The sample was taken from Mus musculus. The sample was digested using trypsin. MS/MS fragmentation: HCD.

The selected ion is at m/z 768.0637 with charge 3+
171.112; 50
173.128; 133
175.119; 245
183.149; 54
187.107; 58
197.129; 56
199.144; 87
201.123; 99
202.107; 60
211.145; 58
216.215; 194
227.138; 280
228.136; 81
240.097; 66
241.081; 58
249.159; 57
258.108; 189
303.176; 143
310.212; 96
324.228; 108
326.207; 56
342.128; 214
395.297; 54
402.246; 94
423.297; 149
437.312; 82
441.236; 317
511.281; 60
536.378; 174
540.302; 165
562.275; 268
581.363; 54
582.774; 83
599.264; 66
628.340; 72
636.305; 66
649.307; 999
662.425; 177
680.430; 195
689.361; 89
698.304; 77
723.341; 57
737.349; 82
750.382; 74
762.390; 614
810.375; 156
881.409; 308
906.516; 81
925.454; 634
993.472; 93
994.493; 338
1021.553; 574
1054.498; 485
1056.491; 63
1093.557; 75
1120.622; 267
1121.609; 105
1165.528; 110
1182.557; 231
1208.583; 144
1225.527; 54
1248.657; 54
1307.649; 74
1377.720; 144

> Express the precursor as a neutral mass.
First m/z − 1.00728, then × 3: 2301.169 Da.

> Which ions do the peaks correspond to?
internal LG at 171.112, internal LS-CO at 173.128, y1 at 175.119, internal PL-CO at 183.149, b2 at 197.129, internal LS at 201.123, internal PL at 211.145, internal QE-H2O at 240.097, internal QE at 258.108, y2 at 303.176, b3 at 310.212, internal PLI at 324.228, internal PED at 342.128, y3 at 402.246, b4 at 423.297, internal PLIL at 437.312, b5 at 536.378, y4 at 562.275, internal PLILGS at 581.363, y9-H2O++ at 582.774, y5 at 649.307, b7-H2O at 662.425, b7 at 680.430, y6 at 762.390, b9 at 906.516, y7 at 925.454, b10 at 1021.553, y8 at 1054.498, b11 at 1120.622, y9-NH3 at 1165.528, y9 at 1182.557, b13 at 1377.720

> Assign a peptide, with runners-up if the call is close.
VPLILGSPEDVQEYLSC(cam)VQR [confident, 98%]

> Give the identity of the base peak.
Ion: y5. m/z: 649.307. Corresponds to the last 5 residues (SCVQR), charge 1+.

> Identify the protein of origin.
Fructose-1,6-bisphosphatase isozyme 2 (Fbp2, P70695), residues 315 to 334.

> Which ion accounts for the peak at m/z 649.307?
Assignment for m/z 649.307: y5, i.e. the last 5 residues (SCVQR), charge 1+.